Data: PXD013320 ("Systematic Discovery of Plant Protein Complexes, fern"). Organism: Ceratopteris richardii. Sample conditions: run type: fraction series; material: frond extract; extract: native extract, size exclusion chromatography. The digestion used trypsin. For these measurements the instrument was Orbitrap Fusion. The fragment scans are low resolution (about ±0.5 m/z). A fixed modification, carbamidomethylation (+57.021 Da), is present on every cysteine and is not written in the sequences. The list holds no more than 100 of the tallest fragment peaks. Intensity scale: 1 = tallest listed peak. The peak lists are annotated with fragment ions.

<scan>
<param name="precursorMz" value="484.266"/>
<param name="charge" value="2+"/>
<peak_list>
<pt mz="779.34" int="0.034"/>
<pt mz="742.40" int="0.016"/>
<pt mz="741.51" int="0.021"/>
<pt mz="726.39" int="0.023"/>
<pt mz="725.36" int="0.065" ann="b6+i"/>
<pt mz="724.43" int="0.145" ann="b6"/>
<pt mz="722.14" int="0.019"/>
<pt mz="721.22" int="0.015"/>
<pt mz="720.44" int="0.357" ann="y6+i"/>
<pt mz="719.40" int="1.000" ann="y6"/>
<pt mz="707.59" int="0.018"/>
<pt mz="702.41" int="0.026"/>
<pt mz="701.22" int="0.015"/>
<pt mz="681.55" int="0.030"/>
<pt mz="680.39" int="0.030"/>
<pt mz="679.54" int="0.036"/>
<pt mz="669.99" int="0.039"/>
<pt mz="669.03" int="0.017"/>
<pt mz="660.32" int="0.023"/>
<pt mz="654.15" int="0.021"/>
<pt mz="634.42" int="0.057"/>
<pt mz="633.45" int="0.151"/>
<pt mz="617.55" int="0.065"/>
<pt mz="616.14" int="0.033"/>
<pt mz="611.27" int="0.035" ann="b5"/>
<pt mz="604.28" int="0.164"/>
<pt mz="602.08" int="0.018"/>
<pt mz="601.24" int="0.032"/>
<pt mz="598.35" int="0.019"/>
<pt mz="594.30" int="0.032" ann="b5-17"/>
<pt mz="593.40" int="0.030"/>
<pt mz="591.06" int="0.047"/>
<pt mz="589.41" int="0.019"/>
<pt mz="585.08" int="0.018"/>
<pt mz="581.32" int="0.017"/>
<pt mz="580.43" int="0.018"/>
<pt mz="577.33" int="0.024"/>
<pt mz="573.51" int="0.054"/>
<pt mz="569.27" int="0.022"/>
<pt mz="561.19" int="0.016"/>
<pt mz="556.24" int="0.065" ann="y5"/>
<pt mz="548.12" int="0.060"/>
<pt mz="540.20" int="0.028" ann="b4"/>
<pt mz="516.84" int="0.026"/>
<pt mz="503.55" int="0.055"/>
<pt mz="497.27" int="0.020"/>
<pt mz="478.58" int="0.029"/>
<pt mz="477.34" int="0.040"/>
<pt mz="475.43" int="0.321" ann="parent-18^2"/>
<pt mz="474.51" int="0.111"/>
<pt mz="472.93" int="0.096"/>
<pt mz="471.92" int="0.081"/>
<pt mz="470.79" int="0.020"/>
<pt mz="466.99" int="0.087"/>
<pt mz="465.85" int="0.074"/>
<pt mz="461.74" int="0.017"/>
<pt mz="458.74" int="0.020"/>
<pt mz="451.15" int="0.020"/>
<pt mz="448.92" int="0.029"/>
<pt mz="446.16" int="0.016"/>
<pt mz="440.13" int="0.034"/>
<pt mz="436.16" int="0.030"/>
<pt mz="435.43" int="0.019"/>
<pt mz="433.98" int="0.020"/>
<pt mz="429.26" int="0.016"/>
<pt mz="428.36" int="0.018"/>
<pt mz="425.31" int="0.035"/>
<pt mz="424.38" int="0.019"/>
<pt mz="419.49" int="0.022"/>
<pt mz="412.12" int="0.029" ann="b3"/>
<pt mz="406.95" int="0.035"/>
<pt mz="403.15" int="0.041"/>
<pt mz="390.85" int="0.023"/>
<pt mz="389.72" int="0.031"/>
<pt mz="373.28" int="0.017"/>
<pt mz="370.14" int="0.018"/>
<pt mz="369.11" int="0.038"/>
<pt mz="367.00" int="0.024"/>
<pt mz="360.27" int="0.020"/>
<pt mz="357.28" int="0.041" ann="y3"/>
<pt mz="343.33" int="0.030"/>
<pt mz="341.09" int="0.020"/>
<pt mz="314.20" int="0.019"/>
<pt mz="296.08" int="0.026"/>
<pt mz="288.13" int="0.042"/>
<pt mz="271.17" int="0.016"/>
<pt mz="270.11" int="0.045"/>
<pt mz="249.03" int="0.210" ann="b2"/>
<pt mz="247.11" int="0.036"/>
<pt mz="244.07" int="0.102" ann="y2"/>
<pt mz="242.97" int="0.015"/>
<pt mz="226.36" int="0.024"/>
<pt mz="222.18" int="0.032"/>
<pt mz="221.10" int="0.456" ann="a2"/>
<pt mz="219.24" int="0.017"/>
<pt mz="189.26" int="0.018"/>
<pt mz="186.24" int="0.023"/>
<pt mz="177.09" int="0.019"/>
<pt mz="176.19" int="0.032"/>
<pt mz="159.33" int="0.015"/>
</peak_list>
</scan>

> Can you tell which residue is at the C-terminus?
K, lysine.

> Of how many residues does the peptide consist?
It has 8 residues.

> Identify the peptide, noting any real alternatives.
TFYQALPK
ID confidence: secure

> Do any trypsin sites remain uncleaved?
There are none.